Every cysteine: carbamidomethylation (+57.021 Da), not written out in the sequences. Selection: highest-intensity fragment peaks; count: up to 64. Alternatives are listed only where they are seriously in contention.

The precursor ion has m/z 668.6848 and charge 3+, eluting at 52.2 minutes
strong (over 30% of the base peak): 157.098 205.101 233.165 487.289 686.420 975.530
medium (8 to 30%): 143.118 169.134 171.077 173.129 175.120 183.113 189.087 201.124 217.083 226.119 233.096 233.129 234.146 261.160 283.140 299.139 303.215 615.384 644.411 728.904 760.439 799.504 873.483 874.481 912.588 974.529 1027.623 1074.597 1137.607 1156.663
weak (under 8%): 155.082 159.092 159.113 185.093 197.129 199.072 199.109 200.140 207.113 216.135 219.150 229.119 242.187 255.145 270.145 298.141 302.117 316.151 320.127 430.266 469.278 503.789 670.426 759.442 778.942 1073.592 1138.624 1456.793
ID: TMSEVGGSVEDLIAKGPVSK 0.99
Theoretical neutral mass: 2003.0245 Da | Precursor error: +4.0 ppm | Protein match: Cathepsin D (CTSD, P07339) | Neutral mass: 2003.033 Da
Marked peaks:
m/z 205.101: a2
m/z 216.135: y2-H2O
m/z 233.096: b2
m/z 234.146: y2
m/z 298.141: internal SEV-H2O
m/z 302.117: b3-H2O
m/z 316.151: internal SEV
m/z 320.127: b3
m/z 430.266: y4
m/z 469.278: y5-H2O
m/z 487.289: y5
m/z 615.384: y6
m/z 686.420: y7
m/z 728.904: y15(2+)
m/z 799.504: y8
m/z 912.588: y9
m/z 1027.623: y10
m/z 1156.663: y11
m/z 1456.793: y15

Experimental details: Organism(s): Homo sapiens. Conditions of this sample: strain: MDA-MB-231; material: conditioned medium (secretome); health: breast cancer; time: 48 h conditioning. The digest was prepared with trypsin. Acquired on Q Exactive HF.